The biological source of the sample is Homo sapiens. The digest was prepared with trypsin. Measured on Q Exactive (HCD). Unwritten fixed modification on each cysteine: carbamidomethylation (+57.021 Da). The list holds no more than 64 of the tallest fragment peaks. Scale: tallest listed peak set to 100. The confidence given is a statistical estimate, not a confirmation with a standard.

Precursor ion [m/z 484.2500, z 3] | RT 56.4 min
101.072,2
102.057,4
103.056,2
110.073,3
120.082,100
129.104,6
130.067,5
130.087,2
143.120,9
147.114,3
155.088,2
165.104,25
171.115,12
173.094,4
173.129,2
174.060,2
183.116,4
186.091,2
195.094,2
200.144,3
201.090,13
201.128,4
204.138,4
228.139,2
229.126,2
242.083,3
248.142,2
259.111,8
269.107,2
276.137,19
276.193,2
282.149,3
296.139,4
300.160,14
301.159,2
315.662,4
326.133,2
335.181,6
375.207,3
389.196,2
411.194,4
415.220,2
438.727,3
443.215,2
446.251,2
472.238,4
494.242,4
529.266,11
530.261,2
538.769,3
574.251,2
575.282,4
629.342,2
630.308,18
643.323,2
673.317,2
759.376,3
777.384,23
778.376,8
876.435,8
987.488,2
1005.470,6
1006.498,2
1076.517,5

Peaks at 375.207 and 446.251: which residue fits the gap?
The spacing of 71.044 matches alanine (A), whose residue mass is 71.037.

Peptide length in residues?
13 residues in total.

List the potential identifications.
FQVAEVFTGHMGK (very strong, 99%)

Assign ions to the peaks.
* 101.072 = immonium Q
* 102.057 = immonium E
* 110.073 = immonium H
* 120.082 = immonium F
* 129.104 = y(1)-H2O
* 130.087 = y(1)-NH3
* 143.120 = int VA-CO
* 147.114 = y(1)
* 171.115 = int VA
* 173.094 = int AE-CO
* 201.090 = int AE
* 204.138 = y(2)
* 248.142 = a(2)
* 259.111 = b(2)-NH3
* 269.107 = int HM
* 276.137 = b(2)
* 282.149 = int VAE-H2O
* 296.139 = int TGH
* 300.160 = int VAE
* 315.662 = y(6)++
* 326.133 = int GHM
* 335.181 = y(3)
* 375.207 = b(3)
* 389.196 = y(7)++
* 438.727 = y(8)++
* 446.251 = b(4)
* 472.238 = y(4)
* 494.242 = y(9)-H2O++
* 529.266 = y(5)
* 530.261 = y(10)-NH3++
* 538.769 = y(10)++
* 575.282 = b(5)
* 630.308 = y(6)
* 643.323 = y(12)-H2O++
* 759.376 = y(7)-H2O
* 777.384 = y(7)
* 876.435 = y(8)
* 987.488 = y(9)-H2O
* 1005.470 = y(9)
* 1076.517 = y(10)

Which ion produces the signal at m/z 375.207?
The identity of the m/z 375.207 peak is b(3): the first 3 residues (FQV), charge 1+.

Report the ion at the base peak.
The annotation at m/z 120.082 is immonium F, which stands for the immonium ion of phenylalanine.

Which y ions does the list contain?
y1, y2, y3, y4, y5, y6, y7, y8, y9 and y10.